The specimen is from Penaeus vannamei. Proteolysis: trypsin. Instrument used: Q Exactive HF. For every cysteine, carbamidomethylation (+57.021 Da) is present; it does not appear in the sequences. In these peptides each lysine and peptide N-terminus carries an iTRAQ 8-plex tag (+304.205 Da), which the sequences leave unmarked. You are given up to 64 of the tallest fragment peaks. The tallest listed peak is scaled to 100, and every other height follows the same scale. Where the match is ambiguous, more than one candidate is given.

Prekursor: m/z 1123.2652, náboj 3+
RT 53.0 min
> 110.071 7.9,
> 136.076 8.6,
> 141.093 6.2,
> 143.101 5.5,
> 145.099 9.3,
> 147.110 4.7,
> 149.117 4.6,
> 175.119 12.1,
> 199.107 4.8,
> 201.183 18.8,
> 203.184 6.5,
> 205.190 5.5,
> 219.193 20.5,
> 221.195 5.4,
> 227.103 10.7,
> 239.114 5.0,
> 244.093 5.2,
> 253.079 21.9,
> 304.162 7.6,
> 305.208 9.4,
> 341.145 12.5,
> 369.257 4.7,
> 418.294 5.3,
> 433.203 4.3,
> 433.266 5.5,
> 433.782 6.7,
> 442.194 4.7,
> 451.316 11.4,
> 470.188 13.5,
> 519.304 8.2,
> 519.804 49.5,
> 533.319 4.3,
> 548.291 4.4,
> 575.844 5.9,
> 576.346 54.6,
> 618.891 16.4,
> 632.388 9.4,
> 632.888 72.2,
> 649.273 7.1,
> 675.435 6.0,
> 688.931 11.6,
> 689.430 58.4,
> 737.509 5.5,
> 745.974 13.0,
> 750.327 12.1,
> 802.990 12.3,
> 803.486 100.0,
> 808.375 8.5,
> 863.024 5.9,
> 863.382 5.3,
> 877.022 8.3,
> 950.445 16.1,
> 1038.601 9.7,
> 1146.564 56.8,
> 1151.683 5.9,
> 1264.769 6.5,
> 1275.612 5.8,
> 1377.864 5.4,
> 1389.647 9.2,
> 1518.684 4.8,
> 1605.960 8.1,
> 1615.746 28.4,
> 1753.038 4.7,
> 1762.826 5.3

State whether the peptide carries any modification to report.
Negative.

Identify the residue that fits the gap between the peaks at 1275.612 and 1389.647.
The spacing of 114.035 matches asparagine (N), whose residue mass is 114.043.

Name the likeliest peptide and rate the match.
KEGDLILLDFPENEPVSLTSEEER (99%)

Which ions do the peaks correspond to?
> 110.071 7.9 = unassigned,
> 136.076 8.6 = unassigned,
> 141.093 6.2 = unassigned,
> 143.101 5.5 = unassigned,
> 145.099 9.3 = unassigned,
> 147.110 4.7 = unassigned,
> 149.117 4.6 = unassigned,
> 175.119 12.1 = y1,
> 199.107 4.8 = PE-CO internal,
> 201.183 18.8 = unassigned,
> 203.184 6.5 = unassigned,
> 205.190 5.5 = unassigned,
> 219.193 20.5 = unassigned,
> 221.195 5.4 = unassigned,
> 227.103 10.7 = PE internal,
> 239.114 5.0 = unassigned,
> 244.093 5.2 = EN internal,
> 253.079 21.9 = unassigned,
> 304.162 7.6 = y2,
> 305.208 9.4 = unassigned,
> 341.145 12.5 = PEN internal,
> 369.257 4.7 = b1++,
> 418.294 5.3 = unassigned,
> 433.203 4.3 = y3,
> 433.266 5.5 = unassigned,
> 433.782 6.7 = b2++,
> 442.194 4.7 = unassigned,
> 451.316 11.4 = unassigned,
> 470.188 13.5 = PENE internal,
> 519.304 8.2 = unassigned,
> 519.804 49.5 = b4++,
> 533.319 4.3 = unassigned,
> 548.291 4.4 = unassigned,
> 575.844 5.9 = unassigned,
> 576.346 54.6 = b5++,
> 618.891 16.4 = unassigned,
> 632.388 9.4 = unassigned,
> 632.888 72.2 = b6++,
> 649.273 7.1 = y5,
> 675.435 6.0 = unassigned,
> 688.931 11.6 = unassigned,
> 689.430 58.4 = b7++,
> 737.509 5.5 = b1,
> 745.974 13.0 = b8++,
> 750.327 12.1 = y6,
> 802.990 12.3 = unassigned,
> 803.486 100.0 = b9++,
> 808.375 8.5 = y14++,
> 863.024 5.9 = unassigned,
> 863.382 5.3 = unassigned,
> 877.022 8.3 = b10++,
> 950.445 16.1 = y8,
> 1038.601 9.7 = b4,
> 1146.564 56.8 = y10,
> 1151.683 5.9 = b5,
> 1264.769 6.5 = b6,
> 1275.612 5.8 = y11,
> 1377.864 5.4 = b7,
> 1389.647 9.2 = y12,
> 1518.684 4.8 = y13,
> 1605.960 8.1 = b9,
> 1615.746 28.4 = y14,
> 1753.038 4.7 = b10,
> 1762.826 5.3 = y15

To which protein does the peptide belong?
Putative phenazine biosynthesis-like domain-containing protein (C7M84_004253, A0A3R7QFE6), residues 116 to 139.

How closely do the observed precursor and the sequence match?
Compared with the calculated m/z (1123.2625), the error amounts to +2.4 ppm.

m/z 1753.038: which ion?
For m/z 1753.038, the assignment is b10: the first 10 residues (KEGDLILLDF), charge 1+.